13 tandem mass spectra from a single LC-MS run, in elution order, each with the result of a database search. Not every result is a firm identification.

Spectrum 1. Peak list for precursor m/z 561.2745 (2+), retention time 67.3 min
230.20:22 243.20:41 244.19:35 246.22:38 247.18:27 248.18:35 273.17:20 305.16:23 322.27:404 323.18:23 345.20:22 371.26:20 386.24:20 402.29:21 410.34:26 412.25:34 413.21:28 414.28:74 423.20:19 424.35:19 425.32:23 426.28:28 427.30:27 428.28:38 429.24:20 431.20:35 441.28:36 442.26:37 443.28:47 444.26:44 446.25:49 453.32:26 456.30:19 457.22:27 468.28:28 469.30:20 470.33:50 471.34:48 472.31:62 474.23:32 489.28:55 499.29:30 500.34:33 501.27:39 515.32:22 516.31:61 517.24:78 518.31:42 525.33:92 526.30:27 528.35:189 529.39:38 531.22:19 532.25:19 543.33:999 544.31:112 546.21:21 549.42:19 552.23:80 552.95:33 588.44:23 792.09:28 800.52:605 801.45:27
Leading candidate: (+229.16)-DENPDFR [0.75]
Peak identities: 305.16: y2-NH3, 322.27: y2, 345.20: b1, 446.25: a2, 474.23: b2, 516.31: y4-H2O, 517.24: y4-NH3, 552.23: precursor-H2O 2+, 800.52: b5, 801.45: b5 isotope

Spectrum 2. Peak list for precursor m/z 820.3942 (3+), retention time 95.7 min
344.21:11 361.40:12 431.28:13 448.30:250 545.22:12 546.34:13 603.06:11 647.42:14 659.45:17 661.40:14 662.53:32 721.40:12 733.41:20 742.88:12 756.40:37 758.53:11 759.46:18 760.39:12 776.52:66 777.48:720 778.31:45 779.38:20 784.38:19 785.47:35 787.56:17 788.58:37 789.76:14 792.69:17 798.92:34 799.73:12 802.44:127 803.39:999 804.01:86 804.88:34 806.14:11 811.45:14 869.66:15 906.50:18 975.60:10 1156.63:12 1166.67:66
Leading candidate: (+229.16)-TVAGYGQYSHPAEFETTSER [0.90]
Calculated mass: 2458.1604 Da; Bond coverage: 2 of 19; Source protein: Ephrin type-B receptor 3 (Ephb3, P54754)
Peak identities: 777.48: y13 2+, 1166.67: y10

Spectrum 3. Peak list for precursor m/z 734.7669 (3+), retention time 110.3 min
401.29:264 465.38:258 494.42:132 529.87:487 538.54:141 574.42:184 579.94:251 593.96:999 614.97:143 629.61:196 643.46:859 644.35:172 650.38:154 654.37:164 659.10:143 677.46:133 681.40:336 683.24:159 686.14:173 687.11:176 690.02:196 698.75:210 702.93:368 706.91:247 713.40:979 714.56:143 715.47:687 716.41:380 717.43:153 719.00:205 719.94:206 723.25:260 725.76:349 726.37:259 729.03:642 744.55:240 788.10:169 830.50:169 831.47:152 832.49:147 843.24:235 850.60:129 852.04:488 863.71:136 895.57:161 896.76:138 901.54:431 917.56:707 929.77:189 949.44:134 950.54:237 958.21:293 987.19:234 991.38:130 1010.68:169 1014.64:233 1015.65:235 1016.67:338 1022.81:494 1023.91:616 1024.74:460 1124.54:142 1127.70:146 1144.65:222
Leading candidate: (+229.16)-K(+229.16)LTQEQVSDSQVLIR [0.99]
Calculated mass: 2201.2785 Da; Bond coverage: 11 of 14; Source protein: ER membrane protein complex subunit 3 (Emc3, Q99KI3)
Peak identities: 401.29: y3, 465.38: b4 2+, 529.87: b5 2+, 593.96: b6 2+, 643.46: b7 2+, 687.11: b8 2+, 715.47: y6, 716.41: y6 isotope, 729.03: precursor-H2O 3+, 744.55: b9 2+, 788.10: b10 2+, 830.50: y7, 852.04: b11 2+, 901.54: b12 2+, 917.56: y8, 929.77: b4, 958.21: b13 2+, 1014.64: b14 2+, 1016.67: y9, 1144.65: y10

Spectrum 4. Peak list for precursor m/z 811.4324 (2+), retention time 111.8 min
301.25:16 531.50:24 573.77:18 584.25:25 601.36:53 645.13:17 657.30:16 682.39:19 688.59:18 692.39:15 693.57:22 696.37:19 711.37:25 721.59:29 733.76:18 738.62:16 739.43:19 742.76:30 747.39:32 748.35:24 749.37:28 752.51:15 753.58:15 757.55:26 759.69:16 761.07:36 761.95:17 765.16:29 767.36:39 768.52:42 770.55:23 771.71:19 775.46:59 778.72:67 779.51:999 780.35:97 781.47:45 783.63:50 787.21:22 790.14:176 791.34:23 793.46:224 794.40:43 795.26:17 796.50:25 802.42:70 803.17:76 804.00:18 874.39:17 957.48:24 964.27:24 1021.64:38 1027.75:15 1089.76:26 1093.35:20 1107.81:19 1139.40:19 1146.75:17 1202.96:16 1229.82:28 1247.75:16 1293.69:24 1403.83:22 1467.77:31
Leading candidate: (+229.16)-VM(+15.99)GNQVFPEVTR [0.90]
Calculated mass: 1620.8497 Da; Bond coverage: 4 of 11; Source protein: Plakophilin-1 (Pkp1, P97350)
Peak identities: 584.25: y5-NH3, 601.36: y5, 747.39: a5, 757.55: b5-H2O, 775.46: b5, 802.42: precursor-H2O 2+, 957.48: y8-H2O, 1021.64: b7, 1089.76: y9, 1229.82: b9-H2O, 1293.69: y11

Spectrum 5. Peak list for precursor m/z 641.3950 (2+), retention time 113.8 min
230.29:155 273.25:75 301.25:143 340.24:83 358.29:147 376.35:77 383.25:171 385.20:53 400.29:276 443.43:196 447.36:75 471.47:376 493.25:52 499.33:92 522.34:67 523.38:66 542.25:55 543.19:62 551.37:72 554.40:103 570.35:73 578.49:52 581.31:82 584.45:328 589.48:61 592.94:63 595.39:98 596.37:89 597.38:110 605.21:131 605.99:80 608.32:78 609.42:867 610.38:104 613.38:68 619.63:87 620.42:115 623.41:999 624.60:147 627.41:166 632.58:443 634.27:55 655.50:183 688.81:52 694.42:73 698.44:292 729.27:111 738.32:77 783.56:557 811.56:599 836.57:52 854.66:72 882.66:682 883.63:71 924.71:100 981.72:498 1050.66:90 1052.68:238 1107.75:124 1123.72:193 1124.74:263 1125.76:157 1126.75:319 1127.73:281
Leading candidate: (+229.16)-LQLQAVGPAR [0.95]
Calculated mass: 1280.7768 Da; Bond coverage: 6 of 9; Source protein: Mitochondrial basic amino acids transporter (Slc25a29, Q8BL03)
Peak identities: 383.25: y4-NH3, 400.29: y4, 443.43: a2, 471.47: b2, 499.33: y5, 570.35: y6, 584.45: b3, 632.58: precursor-H2O 2+, 694.42: b4-H2O, 698.44: y7, 783.56: b5, 811.56: y8, 854.66: a6, 882.66: b6, 883.63: b6 isotope, 1107.75: b9

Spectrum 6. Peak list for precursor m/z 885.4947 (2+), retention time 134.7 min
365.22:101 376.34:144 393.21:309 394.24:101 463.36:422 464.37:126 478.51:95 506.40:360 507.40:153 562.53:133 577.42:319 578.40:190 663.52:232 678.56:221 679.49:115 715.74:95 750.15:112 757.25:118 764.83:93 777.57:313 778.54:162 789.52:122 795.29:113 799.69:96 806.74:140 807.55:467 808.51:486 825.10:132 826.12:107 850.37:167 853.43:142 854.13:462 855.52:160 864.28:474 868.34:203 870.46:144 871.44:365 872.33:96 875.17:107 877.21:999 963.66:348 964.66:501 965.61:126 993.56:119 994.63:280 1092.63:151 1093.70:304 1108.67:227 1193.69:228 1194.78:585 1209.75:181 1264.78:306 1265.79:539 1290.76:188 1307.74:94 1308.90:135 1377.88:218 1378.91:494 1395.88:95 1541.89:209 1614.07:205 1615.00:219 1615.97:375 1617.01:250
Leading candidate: (+229.16)-YLATEWNTVSK(+229.16) [0.99]
Calculated mass: 1768.9765 Da; Bond coverage: 10 of 10; Source protein: Lysophosphatidic acid receptor 1 (Lpar1, P61793)
Peak identities: 365.22: a1, 376.34: y1, 393.21: b1, 394.24: b1 isotope, 463.36: y2, 464.37: y2 isotope, 478.51: a2, 506.40: b2, 507.40: b2 isotope, 562.53: y3, 577.42: b3, 663.52: y4, 678.56: b4, 679.49: b4 isotope, 777.57: y5, 778.54: y5 isotope, 789.52: b5-H2O, 807.55: b5, 963.66: y6, 993.56: b6, 1092.63: y7, 1193.69: y8, 1264.78: y9, 1290.76: b9-NH3, 1307.74: b9, 1377.88: y10

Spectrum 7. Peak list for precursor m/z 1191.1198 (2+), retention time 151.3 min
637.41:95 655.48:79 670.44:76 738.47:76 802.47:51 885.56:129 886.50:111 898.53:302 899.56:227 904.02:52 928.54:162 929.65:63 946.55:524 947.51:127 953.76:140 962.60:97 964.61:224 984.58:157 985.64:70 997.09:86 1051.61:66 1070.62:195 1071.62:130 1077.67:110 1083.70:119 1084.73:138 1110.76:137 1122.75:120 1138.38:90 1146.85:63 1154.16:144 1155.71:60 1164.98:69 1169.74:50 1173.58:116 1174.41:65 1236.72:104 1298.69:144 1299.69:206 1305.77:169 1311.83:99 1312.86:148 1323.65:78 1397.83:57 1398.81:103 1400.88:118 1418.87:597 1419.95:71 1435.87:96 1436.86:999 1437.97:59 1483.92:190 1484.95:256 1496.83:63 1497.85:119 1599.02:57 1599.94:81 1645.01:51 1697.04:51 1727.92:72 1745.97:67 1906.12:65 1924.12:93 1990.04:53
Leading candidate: (+229.16)-YYVQDGDLDVVFTSSSK(+229.16) [0.99]
Calculated mass: 2380.2204 Da; Bond coverage: 8 of 16; Source protein: Cation-independent mannose-6-phosphate receptor (Igf2r, Q07113)
Peak identities: 637.41: y4 or b3-H2O, 655.48: b3, 738.47: y5, 885.56: y6, 898.53: b5, 984.58: y7, 985.64: y7 isotope, 1070.62: b7, 1071.62: b7 isotope, 1083.70: y8, 1155.71: a8, 1298.69: b9, 1311.83: y10, 1397.83: b10, 1483.92: y12, 1496.83: b11, 1599.02: y13, 1727.92: b13-NH3

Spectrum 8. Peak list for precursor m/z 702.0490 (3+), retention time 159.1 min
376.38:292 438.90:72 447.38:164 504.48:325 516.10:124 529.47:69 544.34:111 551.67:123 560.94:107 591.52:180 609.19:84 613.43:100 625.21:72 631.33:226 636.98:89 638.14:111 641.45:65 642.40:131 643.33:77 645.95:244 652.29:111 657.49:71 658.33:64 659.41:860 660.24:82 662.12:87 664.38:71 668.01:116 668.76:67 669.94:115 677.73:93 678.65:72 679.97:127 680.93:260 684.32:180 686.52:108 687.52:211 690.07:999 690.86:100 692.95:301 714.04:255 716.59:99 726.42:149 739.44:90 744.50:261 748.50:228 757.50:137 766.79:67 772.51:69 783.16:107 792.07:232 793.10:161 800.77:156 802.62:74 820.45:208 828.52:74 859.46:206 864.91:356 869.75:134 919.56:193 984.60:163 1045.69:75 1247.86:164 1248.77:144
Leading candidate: (+229.16)-WLLLNDPEDTSSGAK(+229.16) [0.90]
Calculated mass: 2103.1254 Da; Bond coverage: 9 of 14; Source protein: Myoferlin (Myof, Q69ZN7)
Peak identities: 376.38: y1, 438.90: y7-H2O 2+, 447.38: y2, 504.48: y3, 529.47: b2, 560.94: y9 2+, 591.52: y4, 642.40: b3, 714.04: b10 2+, 748.50: b11-H2O 2+, 757.50: b11 2+, 792.07: b12-H2O 2+, 864.91: b14 2+, 869.75: b5, 984.60: b6

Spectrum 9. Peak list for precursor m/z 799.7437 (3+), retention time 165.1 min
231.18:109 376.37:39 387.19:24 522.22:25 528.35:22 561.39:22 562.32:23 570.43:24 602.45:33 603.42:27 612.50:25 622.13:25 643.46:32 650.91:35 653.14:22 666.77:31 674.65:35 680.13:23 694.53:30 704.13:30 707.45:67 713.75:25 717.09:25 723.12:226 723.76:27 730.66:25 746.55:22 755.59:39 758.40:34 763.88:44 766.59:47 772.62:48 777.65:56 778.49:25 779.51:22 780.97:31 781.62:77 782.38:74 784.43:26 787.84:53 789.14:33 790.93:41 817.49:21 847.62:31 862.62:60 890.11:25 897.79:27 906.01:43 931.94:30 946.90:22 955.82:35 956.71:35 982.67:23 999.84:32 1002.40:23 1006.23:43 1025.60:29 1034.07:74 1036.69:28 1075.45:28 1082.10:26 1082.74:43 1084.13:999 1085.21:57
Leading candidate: (+229.16)-TVGLGDAISAEGLFYSEARPD [0.90]
Calculated mass: 2396.2063 Da; Bond coverage: 3 of 20; Source protein: ADP-dependent glucokinase (Adpgk, Q8VDL4)
Peak identities: 231.18: y2, 772.62: b6, 956.71: b8, 1084.13: b19 2+

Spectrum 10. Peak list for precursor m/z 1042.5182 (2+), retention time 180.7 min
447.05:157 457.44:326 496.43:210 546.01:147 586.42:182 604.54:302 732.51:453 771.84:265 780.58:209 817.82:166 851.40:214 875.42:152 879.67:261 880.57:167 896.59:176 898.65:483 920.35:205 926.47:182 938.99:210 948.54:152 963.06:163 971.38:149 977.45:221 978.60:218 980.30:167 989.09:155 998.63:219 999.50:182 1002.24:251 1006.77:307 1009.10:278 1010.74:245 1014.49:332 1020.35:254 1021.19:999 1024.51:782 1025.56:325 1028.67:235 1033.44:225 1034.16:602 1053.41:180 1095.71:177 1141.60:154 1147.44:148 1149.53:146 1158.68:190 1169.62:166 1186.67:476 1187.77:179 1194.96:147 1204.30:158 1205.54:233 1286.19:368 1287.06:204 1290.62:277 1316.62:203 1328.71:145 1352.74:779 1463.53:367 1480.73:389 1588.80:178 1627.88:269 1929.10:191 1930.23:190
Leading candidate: (+229.16)-NLFQFC(+57.02)FPAAYYASR [0.90]
Calculated mass: 2083.0189 Da; Bond coverage: 6 of 14; Source protein: Glucose-6-phosphatase 3 (G6pc3, Q6NSQ9)
Peak identities: 457.44: b2, 496.43: y4, 586.42: b3-H2O, 604.54: b3, 732.51: b4, 879.67: b5, 898.65: y8, 1028.67: y9-NH3, 1033.44: precursor-H2O 2+, 1158.68: a7, 1169.62: b7-NH3, 1186.67: b7, 1187.77: b7 isotope, 1205.54: y10, 1352.74: y11, 1480.73: y12, 1588.80: b11, 1627.88: y13

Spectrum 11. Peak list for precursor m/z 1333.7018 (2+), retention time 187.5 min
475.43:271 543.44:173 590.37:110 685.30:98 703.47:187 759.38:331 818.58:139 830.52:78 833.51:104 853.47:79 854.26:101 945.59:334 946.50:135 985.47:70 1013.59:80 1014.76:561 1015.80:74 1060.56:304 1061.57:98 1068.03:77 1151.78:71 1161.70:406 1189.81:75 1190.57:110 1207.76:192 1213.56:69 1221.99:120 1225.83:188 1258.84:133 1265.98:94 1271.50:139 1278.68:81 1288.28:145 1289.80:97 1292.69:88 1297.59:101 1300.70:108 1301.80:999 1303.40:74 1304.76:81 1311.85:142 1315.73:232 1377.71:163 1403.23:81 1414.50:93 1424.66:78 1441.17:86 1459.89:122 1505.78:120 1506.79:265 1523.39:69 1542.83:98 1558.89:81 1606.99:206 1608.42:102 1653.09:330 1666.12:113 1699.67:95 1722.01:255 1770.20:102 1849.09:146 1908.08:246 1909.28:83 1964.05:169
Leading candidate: (+229.16)-EALTDADDFGLQFPVDLDVK(+229.16) [0.99]
Calculated mass: 2665.3893 Da; Bond coverage: 13 of 19; Source protein: Phospholipid scramblase 3 (Plscr3, Q9JIZ9)
Peak identities: 475.43: y2, 543.44: b3, 590.37: y3, 703.47: y4, 759.38: b5, 818.58: y5, 830.52: b6, 945.59: b7, 946.50: b7 isotope, 1014.76: y7, 1015.80: y7 isotope, 1060.56: b8, 1061.57: b8 isotope, 1161.70: y8, 1189.81: b9-H2O, 1207.76: b9, 1289.80: y9, 1377.71: b11, 1459.89: y11, 1505.78: b12, 1606.99: y12, 1722.01: y13, 1849.09: b15, 1908.08: y15, 1964.05: b16

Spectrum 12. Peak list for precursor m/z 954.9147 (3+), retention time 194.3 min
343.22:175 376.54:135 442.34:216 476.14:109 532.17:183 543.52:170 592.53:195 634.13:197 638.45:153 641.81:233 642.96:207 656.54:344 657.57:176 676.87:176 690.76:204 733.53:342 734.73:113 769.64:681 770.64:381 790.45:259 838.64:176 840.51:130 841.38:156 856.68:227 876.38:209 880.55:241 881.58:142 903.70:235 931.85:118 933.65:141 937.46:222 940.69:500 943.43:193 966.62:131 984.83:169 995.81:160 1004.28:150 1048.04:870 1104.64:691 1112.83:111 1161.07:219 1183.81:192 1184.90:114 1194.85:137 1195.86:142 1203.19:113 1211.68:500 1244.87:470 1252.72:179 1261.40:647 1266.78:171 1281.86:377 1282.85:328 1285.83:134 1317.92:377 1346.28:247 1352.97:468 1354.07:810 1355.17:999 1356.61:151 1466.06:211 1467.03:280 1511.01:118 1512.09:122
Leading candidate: (+229.16)-LVTLISQQATLLASNEAFK(+229.16)K(+229.16) [0.99]
Calculated mass: 2861.7199 Da; Bond coverage: 16 of 19; Source protein: B-cell receptor-associated protein 31 (Bcap31, Q61335)
Peak identities: 343.22: b1, 442.34: b2, 543.52: b3, 634.13: b10-H2O 2+, 656.54: b4, 657.57: b4 isotope, 690.76: b11-H2O 2+, 733.53: y2, 734.73: y2 isotope, 769.64: b5, 770.64: b5 isotope, 790.45: y10 2+, 838.64: b6-H2O, 840.51: y11 2+, 856.68: b6, 876.38: y12 2+, 880.55: y3, 881.58: y3 isotope, 933.65: y4-H2O, 966.62: b7-H2O, 984.83: b7, 1004.28: y14 2+, 1048.04: y15 2+, 1104.64: y16 2+, 1112.83: b8, 1161.07: y17 2+, 1183.81: b9, 1184.90: b9 isotope, 1194.85: y6, 1211.68: y18 2+, 1281.86: y7, 1282.85: y7 isotope, 1352.97: y8, 1466.06: y9, 1511.01: b12, 1512.09: b12 isotope

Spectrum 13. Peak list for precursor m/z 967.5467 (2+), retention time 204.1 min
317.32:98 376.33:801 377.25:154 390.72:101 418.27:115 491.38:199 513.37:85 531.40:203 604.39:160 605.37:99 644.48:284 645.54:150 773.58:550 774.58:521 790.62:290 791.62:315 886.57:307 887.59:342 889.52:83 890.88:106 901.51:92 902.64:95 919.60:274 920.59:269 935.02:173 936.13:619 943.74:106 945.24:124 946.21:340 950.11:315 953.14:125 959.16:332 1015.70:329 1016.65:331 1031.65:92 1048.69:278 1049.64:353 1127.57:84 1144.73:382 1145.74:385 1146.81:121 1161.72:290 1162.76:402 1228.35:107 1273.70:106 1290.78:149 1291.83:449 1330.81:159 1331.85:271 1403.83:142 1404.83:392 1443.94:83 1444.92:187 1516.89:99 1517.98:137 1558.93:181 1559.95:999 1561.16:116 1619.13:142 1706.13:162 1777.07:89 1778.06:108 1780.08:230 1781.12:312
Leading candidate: (+229.16)-STLLEIEEWLDK(+229.16) [0.99]
Calculated mass: 1933.0814 Da; Bond coverage: 11 of 11; Source protein: Myoferlin (Myof, Q69ZN7)
Peak identities: 317.32: b1, 376.33: y1, 377.25: y1 isotope, 418.27: b2, 491.38: y2, 513.37: b3-H2O, 531.40: b3, 604.39: y3, 644.48: b4, 645.54: b4 isotope, 773.58: b5, 790.62: y4, 886.57: b6, 901.51: y5-H2O, 902.64: y5-NH3, 919.60: y5, 1015.70: b7, 1031.65: y6-NH3, 1048.69: y6, 1144.73: b8, 1161.72: y7, 1273.70: y8-NH3, 1290.78: y8, 1330.81: b9, 1403.83: y9, 1443.94: b10, 1516.89: y10, 1558.93: b11

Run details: The sample was taken from Mus musculus. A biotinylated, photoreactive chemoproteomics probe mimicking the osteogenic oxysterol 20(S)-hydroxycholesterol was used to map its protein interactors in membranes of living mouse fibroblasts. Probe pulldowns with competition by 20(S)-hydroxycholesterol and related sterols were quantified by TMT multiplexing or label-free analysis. Conditions of this sample: strain: NIH3T3; material: cell lysate; extract: biotinylated 20(S)-hydroxycholesterol probe pulldown; method: TMT10plex labelling, real-time search. The enzyme used for digestion was trypsin. How were the ions fragmented? By CID. The fragment scans are low resolution (about ±0.5 m/z).